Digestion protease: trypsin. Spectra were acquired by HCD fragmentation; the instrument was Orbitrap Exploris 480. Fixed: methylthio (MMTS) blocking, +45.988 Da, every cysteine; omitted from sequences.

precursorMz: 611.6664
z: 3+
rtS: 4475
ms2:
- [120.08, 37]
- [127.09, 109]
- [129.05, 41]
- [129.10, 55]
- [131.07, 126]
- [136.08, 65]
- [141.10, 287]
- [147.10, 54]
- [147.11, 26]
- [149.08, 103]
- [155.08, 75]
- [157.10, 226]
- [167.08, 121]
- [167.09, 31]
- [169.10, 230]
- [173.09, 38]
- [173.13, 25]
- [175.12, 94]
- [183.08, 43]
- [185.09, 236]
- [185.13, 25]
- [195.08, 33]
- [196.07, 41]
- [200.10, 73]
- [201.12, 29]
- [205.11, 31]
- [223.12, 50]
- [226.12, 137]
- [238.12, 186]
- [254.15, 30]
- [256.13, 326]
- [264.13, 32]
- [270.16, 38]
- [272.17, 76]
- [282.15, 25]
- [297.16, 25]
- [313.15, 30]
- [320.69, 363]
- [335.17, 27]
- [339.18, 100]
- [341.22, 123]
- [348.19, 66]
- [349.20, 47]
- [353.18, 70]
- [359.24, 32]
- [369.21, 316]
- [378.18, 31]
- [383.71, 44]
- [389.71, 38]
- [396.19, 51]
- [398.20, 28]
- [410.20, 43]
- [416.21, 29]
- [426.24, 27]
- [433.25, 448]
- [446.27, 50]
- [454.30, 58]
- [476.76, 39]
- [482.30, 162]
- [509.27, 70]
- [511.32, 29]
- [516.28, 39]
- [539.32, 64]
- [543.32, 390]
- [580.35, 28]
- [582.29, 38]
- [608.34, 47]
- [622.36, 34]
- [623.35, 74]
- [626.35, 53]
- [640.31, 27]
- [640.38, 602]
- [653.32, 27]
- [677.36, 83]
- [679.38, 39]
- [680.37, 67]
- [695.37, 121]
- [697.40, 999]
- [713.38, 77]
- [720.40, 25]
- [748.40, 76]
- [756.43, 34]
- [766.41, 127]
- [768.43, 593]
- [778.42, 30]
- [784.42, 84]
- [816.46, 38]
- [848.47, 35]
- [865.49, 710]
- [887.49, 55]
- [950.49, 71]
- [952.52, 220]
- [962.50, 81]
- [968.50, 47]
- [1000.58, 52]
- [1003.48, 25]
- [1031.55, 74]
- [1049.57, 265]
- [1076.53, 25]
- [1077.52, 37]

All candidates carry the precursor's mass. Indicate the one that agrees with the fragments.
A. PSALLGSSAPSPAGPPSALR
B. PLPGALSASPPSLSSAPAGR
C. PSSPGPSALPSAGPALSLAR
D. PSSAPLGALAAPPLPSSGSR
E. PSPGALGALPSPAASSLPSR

A = PSALLGSSAPSPAGPPSALR.

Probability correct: 99%
Fragment annotation: 127.09 = internal-GP-CO; 141.10 = internal-AP-CO; 155.08 = internal-GP; 157.10 = a2; 167.08 = b2-H2O; 169.10 = internal-AP; 175.12 = y1; 185.09 = b2; 185.13 = internal-AL; 226.12 = internal-PAG; 238.12 = b3-H2O; 256.13 = b3; 264.13 = internal-PSP-H2O; 272.17 = y5 2+; 282.15 = internal-PSP; 313.15 = internal-SPAG; 320.69 = y6 2+; 341.22 = a4; 349.20 = y7 2+; 353.18 = internal-APSP; 359.24 = y3; 369.21 = b4; 410.20 = internal-PSPAG; 433.25 = y9 2+; 446.27 = y4; 454.30 = a5; 476.76 = y10 2+; 482.30 = b5; 511.32 = a6; 516.28 = y11-H2O 2+; 539.32 = b6; 543.32 = y5; 608.34 = b7-H2O; 623.35 = y6-NH3; 626.35 = b7; 640.38 = y6; 679.38 = y7-H2O; 680.37 = y7-NH3; 695.37 = b8-H2O; 697.40 = y7; 713.38 = b8; 756.43 = a9; 766.41 = b9-H2O; 768.43 = y8; 784.42 = b9; 848.47 = y9-NH3; 865.49 = y9; 950.49 = b11-H2O; 952.52 = y10; 968.50 = b11; 1031.55 = y11-H2O; 1049.57 = y11